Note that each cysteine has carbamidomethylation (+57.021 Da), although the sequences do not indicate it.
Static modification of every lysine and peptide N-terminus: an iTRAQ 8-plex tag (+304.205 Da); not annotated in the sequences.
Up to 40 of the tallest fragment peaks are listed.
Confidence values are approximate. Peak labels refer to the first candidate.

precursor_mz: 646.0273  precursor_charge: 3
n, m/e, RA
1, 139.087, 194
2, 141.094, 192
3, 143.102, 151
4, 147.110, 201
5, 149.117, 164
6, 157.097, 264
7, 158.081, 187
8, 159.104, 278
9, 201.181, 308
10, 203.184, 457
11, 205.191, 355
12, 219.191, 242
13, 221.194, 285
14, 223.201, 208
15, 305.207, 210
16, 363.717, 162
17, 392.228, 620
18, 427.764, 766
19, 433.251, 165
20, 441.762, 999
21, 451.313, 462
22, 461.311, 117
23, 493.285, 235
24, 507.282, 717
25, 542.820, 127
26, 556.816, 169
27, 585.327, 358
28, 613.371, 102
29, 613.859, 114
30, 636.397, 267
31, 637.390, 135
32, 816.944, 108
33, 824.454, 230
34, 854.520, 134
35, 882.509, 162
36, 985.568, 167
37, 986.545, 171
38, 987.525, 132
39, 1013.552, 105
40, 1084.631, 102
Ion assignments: 157.097 is GV internal; 363.717 is b3++; 392.228 is b4++; 433.251 is b5-NH3++; 441.762 is b5++; 451.313 is y1; 461.311 is b1; 507.282 is b6++; 556.816 is b7++; 585.327 is b8++; 636.397 is y3; 824.454 is y5; 854.520 is a5; 882.509 is b5; 1013.552 is b6
Candidate: RHQGVMVGMGQK - confident, 99%
Modifications: only the fixed ones | Calculated mass: 1935.0756 Da | Matched intensity: 47% | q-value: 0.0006 | Termini: one end was not made by the enzyme | Stretches of unproven order: H2-Q3, G10-Q11

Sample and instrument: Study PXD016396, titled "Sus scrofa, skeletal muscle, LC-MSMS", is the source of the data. The sample comes from Sus scrofa domesticus. Weaned piglets were fed a control diet (1.31% lysine), a lysine-deficient diet (0.83%), or a lysine-deficient diet followed by rescue with the control level, to test whether satellite cells and the mTORC1 pathway mediate lysine-driven muscle growth. Longissimus dorsi muscle from day 28 was analysed by 8-plex iTRAQ proteomics, with the three diet groups multiplexed in each run. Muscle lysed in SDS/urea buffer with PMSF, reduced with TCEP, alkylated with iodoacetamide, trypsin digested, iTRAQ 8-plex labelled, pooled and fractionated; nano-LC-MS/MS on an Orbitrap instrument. Conditions of this sample: run type: fraction series; strain: Duroc x Landrace x Large White crossbred; material: longissimus dorsi skeletal muscle; multiplexed diets: control (1.31% lysine), lysine deficiency (0.83% lysine), lysine rescue, pooled reference; fraction: 8. The peptides result from digestion with trypsin. Fragment spectra were generated by HCD and measured on Orbitrap Fusion.